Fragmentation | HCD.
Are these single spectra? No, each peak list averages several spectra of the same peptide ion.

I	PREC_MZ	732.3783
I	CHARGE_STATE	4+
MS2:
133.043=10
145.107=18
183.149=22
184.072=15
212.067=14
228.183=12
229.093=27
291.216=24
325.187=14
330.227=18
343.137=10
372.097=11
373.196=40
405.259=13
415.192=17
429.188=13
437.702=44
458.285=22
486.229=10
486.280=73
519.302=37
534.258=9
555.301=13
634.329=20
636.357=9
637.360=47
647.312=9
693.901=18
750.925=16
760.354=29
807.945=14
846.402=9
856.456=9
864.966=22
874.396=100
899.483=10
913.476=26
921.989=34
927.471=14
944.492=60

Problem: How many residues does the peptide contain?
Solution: 22 residues in total.

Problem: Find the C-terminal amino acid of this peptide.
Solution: Lysine [K].

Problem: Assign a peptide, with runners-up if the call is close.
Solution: (itraq4)-NNIC(cam)NNPLNNNNIGK(itraq4)PNVDNNK(itraq4)
Confidence: almost certain, 99%

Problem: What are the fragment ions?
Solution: {"imm. C(cam)": 133.043, "whole tag": 145.107, "int NN": 229.093, "y1": 291.216, "int NPL": 325.187, "int GK(itraq4)": 330.227, "int NNN": 343.137, "b2": 373.196, "y2": 405.259, "a3": 458.285, "b3": 486.280, "y3": 519.302, "y4": 634.329, "y9^2": 637.360, "y10^2": 693.901, "y11^2": 750.925, "b5": 760.354, "y12^2": 807.945, "a6": 846.402, "y13-NH3^2": 856.456, "y13^2": 864.966, "b6": 874.396, "y14-NH3^2": 913.476, "y14^2": 921.989, "y7-NH3": 927.471, "y7": 944.492}

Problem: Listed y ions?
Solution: y1, y2, y3, y4, y7, y9, y10, y11, y12, y13 and y14.